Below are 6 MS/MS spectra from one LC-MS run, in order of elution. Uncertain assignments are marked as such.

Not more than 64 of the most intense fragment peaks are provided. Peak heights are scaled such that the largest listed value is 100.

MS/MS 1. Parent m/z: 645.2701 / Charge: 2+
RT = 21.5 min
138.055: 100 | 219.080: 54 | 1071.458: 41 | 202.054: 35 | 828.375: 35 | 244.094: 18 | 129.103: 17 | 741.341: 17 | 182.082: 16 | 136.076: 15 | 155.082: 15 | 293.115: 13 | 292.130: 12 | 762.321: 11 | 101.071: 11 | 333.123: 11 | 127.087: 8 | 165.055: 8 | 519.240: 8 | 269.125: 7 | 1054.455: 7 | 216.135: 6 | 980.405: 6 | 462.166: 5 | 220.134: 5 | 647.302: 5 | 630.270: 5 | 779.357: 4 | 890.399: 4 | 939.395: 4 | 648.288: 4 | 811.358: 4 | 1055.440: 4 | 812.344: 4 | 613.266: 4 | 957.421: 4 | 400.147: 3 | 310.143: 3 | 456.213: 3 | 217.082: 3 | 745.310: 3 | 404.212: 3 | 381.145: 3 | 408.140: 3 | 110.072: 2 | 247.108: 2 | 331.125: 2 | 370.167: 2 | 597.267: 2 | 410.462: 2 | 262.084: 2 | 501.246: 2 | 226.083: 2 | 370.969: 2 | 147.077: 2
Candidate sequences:
1. AM(ox)NESSKTDQY | near certain
Protein match: 5-taurinomethyluridine-[tRNA] synthase subunit MTO1, mitochondrial (MTO1, Q9Y2Z2)
Labelled peaks: 219.080 (b2) | 1071.458 (y9) | 828.375 (y7) | 244.094 (int. NE) | 741.341 (y6) | 182.082 (y1) | 136.076 (immonium Y) | 155.082 (b2-CH4SO) | 293.115 (y2-NH3) | 292.130 (y2-H2O) | 101.071 (immonium Q) | 333.123 (b3) | 269.125 (b3-CH4SO) | 216.135 (int. SK) | 980.405 (b9) | 462.166 (b4) | 939.395 (y8-H2O) | 811.358 (y7-NH3) | 957.421 (y8) | 310.143 (y2) | 217.082 (int. ES) | 404.212 (int. SSKT) | 408.140 (y3-NH3) | 331.125 (int. NES) | 262.084 (int. M(ox)N) | 226.083 (int. NE-H2O)

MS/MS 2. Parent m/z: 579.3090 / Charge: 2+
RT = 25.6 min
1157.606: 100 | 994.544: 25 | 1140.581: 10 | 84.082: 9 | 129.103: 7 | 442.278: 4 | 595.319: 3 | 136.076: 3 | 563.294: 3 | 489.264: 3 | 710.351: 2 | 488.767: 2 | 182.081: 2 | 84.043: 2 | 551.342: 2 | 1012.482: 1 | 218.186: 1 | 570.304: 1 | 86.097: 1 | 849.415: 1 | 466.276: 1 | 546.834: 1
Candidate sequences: none found

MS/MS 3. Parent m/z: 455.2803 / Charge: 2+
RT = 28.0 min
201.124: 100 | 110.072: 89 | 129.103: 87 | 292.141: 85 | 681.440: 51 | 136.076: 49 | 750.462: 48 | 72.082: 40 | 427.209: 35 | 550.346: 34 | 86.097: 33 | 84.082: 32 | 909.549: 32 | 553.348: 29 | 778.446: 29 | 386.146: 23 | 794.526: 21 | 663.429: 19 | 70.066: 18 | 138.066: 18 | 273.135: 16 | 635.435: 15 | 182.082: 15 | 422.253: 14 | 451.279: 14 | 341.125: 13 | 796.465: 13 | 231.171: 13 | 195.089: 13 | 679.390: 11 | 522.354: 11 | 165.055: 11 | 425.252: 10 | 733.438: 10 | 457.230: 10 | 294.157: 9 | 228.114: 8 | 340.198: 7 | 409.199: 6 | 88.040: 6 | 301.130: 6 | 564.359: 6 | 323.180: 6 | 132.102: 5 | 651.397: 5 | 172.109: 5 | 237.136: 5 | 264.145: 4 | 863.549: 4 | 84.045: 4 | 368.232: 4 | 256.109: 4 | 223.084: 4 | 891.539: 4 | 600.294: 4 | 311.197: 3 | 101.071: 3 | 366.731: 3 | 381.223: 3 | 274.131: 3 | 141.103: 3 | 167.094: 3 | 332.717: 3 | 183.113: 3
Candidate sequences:
1. DIKKGHVL | near certain
Protein match: Nesprin-2 (SYNE2, Q8WXH0)
Labelled peaks: 201.124 (a2) | 110.072 (immonium H) | 681.440 (y6) | 72.082 (immonium V) | 86.097 (immonium L/I) | 84.082 (immonium K-NH3) | 909.549 (precursor) | 553.348 (y5) | 794.526 (y7) | 422.253 (int. KGHV) | 451.279 (int. KKGH) | 231.171 (y2) | 679.390 (b6) | 425.252 (y4) | 294.157 (int. GHV) | 340.198 (b6 2+) | 88.040 (a1) | 132.102 (y1) | 651.397 (a6) | 368.232 (y3) | 381.223 (b7-NH3 2+)

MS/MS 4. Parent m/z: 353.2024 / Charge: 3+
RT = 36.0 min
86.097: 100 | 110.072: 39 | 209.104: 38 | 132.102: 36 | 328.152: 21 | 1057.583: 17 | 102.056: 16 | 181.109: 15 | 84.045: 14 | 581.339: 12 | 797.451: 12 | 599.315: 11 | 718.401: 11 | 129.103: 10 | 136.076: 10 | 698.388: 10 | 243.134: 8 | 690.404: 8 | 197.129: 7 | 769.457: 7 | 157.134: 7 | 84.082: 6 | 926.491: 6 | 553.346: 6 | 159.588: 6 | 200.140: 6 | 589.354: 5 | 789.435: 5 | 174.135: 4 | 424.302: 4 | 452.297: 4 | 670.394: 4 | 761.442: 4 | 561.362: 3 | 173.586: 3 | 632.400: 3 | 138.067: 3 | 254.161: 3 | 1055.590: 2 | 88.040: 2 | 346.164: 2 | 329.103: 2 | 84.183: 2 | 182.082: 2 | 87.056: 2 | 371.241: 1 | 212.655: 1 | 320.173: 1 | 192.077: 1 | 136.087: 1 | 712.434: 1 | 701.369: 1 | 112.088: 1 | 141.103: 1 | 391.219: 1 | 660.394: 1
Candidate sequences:
1. HAHPRVVEL | near certain
Protein match: Protein lin-7 homolog B (LIN7B, Q9HAP6)
Labelled peaks: 86.097 (immonium L/I) | 110.072 (immonium H) | 209.104 (b2) | 132.102 (y1) | 328.152 (b3-H2O) | 102.056 (immonium E) | 181.109 (a2) | 84.045 (immonium E-H2O) | 581.339 (int. PRVVE) | 797.451 (b7) | 599.315 (b5) | 698.388 (b6) | 243.134 (y2-H2O) | 769.457 (a7) | 926.491 (b8) | 452.297 (int. PRVV) | 670.394 (a6) | 173.586 (b3 2+) | 254.161 (int. PR) | 346.164 (b3) | 712.434 (y6) | 112.088 (immonium R-NH3) | 391.219 (int. HPR)

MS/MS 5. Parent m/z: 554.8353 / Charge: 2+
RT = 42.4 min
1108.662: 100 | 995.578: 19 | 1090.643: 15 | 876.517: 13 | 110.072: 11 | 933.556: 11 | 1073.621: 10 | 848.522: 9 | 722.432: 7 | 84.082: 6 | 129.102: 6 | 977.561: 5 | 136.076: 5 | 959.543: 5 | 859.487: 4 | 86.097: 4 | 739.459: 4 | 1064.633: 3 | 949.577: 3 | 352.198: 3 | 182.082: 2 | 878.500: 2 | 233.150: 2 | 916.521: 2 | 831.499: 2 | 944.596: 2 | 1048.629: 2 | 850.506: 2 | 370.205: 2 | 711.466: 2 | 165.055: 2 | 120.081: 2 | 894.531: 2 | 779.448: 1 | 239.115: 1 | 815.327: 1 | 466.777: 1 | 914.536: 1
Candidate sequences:
1. RRIEIAHTL | very likely
Labelled peaks: 1108.662 (precursor) | 876.517 (b7) | 110.072 (immonium H) | 848.522 (a7) | 722.432 (b6-NH3) | 977.561 (b8) | 859.487 (b7-NH3) | 86.097 (immonium L/I) | 739.459 (b6) | 352.198 (y3-H2O) | 233.150 (y2) | 370.205 (y3) | 711.466 (a6)

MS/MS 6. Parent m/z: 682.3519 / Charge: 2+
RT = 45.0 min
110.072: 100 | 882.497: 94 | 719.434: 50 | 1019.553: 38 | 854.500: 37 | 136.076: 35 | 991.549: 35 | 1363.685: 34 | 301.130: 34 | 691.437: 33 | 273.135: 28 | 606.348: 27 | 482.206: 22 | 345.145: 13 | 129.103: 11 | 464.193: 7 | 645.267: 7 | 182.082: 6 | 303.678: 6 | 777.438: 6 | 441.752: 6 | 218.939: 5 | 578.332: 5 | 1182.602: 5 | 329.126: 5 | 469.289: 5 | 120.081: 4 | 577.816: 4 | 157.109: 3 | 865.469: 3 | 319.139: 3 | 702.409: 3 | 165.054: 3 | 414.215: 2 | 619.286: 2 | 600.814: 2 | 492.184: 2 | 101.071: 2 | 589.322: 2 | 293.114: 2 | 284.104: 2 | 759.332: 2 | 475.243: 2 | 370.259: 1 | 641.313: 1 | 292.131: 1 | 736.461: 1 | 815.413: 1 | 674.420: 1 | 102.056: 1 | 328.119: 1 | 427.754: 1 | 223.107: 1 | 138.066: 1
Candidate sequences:
1. RQLAHIYHYY | near certain
Protein match: Structural maintenance of chromosomes flexible hinge domain-containing protein 1 (SMCHD1, A6NHR9)
Labelled peaks: 110.072 (immonium H) | 882.497 (b7) | 719.434 (b6) | 1019.553 (b8) | 854.500 (a7) | 136.076 (immonium Y) | 1363.685 (precursor) | 301.130 (int. YH) | 691.437 (a6) | 273.135 (int. YH-CO) | 606.348 (b5) | 482.206 (y3) | 345.145 (y2) | 464.193 (y3-H2O) | 645.267 (y4) | 182.082 (y1) | 303.678 (b5 2+) | 441.752 (b7 2+) | 469.289 (b4) | 865.469 (b7-NH3) | 702.409 (b6-NH3) | 414.215 (int. HIY) | 101.071 (immonium Q) | 589.322 (b5-NH3) | 370.259 (a3)

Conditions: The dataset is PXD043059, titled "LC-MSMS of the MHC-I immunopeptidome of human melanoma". Sample origin: Homo sapiens. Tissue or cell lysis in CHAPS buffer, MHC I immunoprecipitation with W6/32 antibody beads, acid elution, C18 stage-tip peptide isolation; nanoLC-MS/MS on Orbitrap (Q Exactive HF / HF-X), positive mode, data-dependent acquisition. Sample details: extract: MHC class I immunoprecipitated peptides. Proteolytic digestion was not part of the sample preparation.